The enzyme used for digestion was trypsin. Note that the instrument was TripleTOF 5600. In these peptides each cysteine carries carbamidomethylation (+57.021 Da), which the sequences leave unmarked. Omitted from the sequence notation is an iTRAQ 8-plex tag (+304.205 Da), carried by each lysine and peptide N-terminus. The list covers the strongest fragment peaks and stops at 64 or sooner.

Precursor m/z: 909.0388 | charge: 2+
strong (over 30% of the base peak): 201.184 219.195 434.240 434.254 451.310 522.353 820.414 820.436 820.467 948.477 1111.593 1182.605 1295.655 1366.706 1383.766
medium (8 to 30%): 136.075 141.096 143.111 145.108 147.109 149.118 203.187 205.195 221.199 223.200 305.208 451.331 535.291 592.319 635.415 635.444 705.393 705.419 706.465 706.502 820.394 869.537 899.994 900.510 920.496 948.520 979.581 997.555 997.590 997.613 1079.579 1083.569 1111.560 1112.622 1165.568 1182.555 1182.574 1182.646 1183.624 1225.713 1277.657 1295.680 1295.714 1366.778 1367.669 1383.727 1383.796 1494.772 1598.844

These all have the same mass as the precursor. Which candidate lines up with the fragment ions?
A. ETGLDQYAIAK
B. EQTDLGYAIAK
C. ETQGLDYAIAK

Option A, ETGLDQYAIAK.

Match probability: 99%
Explained peaks: [(434.254, "b1"), (522.353, "y2"), (451.310, "y1"), (820.436, "b5"), (948.477, "b6"), (1182.605, "b8"), (1366.706, "b10"), (1383.766, "y10"), (1111.560, "b7"), (592.319, "b3"), (635.444, "y3"), (705.419, "b4"), (899.994, "prec-H2O++"), (1165.568, "b8-NH3"), (869.537, "y5"), (1112.622, "y7"), (1277.657, "b9-H2O"), (1295.680, "b9"), (136.075, "imm(Y)"), (900.510, "prec-NH3++"), (997.590, "y6"), (1225.713, "y8"), (1366.778, "y10-NH3"), (706.465, "y4"), (920.496, "a6")]